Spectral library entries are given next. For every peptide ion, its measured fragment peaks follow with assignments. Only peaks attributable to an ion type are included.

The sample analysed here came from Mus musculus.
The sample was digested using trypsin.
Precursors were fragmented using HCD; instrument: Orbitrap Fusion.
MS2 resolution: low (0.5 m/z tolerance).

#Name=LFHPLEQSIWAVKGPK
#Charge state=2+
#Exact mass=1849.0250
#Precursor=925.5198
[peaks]
129.1   28 (y1-H2O)
244.1   13 (y2)
301.2   29 (y3)
380.3   13 (b3-H2O)
398.2   100 (b3)
399.2   15 (b3 M+1)
429.2   12 (y4)
599.3   12 (y6)
727.1   50 (y13^2)
737.5   13 (b6)
785.5   19 (y7)
786.6   50 (y14-H2O^2)
795.6   71 (y14^2)
1113.6   13 (y10)
1322.7   11 (b11)
1355.7   14 (y12)
1452.8   59 (y13)
1453.9   37 (y13 M+1)
ID confidence: near certain, 99%

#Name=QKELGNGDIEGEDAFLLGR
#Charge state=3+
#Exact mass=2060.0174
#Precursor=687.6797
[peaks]
129.1   23 (b2^2)
175.1   14 (y1)
232.2   34 (y2)
240.2   14 (b2-NH3)
345.3   46 (y3)
421.8   20 (b8^2)
458.3   50 (y4)
459.4   17 (y4 M+1)
605.5   61 (y5)
606.5   23 (y5 M+1)
676.4   52 (y6)
677.4   22 (y6 M+1)
791.5   60 (y7)
792.5   33 (y7 M+1)
825.4   32 (b8-NH3)
842.5   45 (b8)
843.4   21 (b8 M+1)
920.5   26 (y8)
977.6   100 (y9)
978.5   63 (y9 M+1)
1088.5   16 (y10-H2O)
1106.5   56 (y10)
1107.5   39 (y10 M+1)
ID confidence: near certain, 99%

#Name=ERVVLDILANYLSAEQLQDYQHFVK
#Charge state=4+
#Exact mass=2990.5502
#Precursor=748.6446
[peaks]
136.1   25 (Imm-Y)
393.3   9 (y3)
413.4   20 (b7^2)
470.0   15 (b8^2)
505.4   8 (b9^2)
530.3   16 (y4)
644.0   20 (b11^2)
712.5   81 (b6)
713.5   35 (b6 M+1)
753.6   13 (y12^2)
797.1   57 (y13^2)
821.4   13 (y6)
825.5   100 (b7)
826.5   47 (b7 M+1)
853.7   50 (y14^2)
935.2   19 (y15^2)
936.3   23 (y7)
938.6   32 (b8)
939.6   17 (b8 M+1)
992.2   30 (y16^2)
1009.7   12 (b9)
1027.8   27 (y17^2)
1064.5   19 (y8)
1065.5   14 (y8 M+1)
1123.7   19 (b10)
1124.6   12 (b10 M+1)
1177.6   16 (y9)
1178.6   9 (y9 M+1)
ID confidence: near certain, 99%

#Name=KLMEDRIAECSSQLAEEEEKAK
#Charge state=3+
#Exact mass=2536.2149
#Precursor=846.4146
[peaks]
129.1   92 (y1-H2O)
147.1   17 (y1)
218.2   19 (y2)
242.2   14 (b2)
346.3   19 (y3)
475.3   14 (y4)
604.5   18 (y5)
639.1   19 (b11^2)
673.6   19 (b12-H2O^2 or y18-H2O^3)
682.2   21 (b12^2)
733.4   30 (y6)
737.6   46 (b13-H2O^2)
746.6   100 (b13^2)
798.1   27 (b21^3 or y21-H2O^3)
803.1   94 (b14^2)
862.5   50 (y7)
902.8   15 (b16^2)
933.5   98 (y8)
934.5   50 (y8 M+1)
1046.5   49 (y9)
1047.6   28 (y9 M+1)
1096.7   22 (b19^2)
1139.7   17 (y20-H2O^2)
1148.8   93 (y20^2)
1160.9   17 (b20^2)
1196.4   24 (b21^2 or y21-H2O^2)
1205.3   75 (y21^2)
ID confidence: near certain, 99%

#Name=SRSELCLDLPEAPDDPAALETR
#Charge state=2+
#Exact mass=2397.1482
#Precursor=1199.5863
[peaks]
175.1   9 (y1)
244.2   6 (b2)
276.1   9 (y2)
460.2   6 (b4)
740.5   6 (y7-NH3)
757.5   100 (y7)
758.5   41 (y7 M+1)
872.5   17 (y8)
873.4   8 (y8 M+1)
904.5   50 (b8)
905.5   25 (b8 M+1)
1017.5   8 (b9)
1084.5   6 (y10)
1155.6   9 (y11)
1190.5   7 (precursor-H2O^2)
1191.4   12 (precursor-NH3^2)
1243.7   6 (b11)
1244.8   6 (b11 M+1)
1381.7   10 (y13)
1494.8   10 (y14)
1495.8   8 (y14 M+1)
1641.7   7 (b15)
1642.8   8 (b15 M+1)
ID confidence: near certain, 99%

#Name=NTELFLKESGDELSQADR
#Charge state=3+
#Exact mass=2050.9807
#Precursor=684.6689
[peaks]
175.1   47 (y1)
199.1   29 (b2-NH3)
216.1   68 (b2)
489.3   38 (y4)
560.5   30 (b10^2)
576.4   100 (y5)
668.0   61 (y12^2)
679.0   71 (precursor-H2O^3)
689.4   45 (y6)
798.1   58 (y14^2)
854.8   52 (y15^2)
918.8   55 (y16^2)
1077.5   30 (y10)
1206.5   33 (y11)
ID confidence: near certain, 99%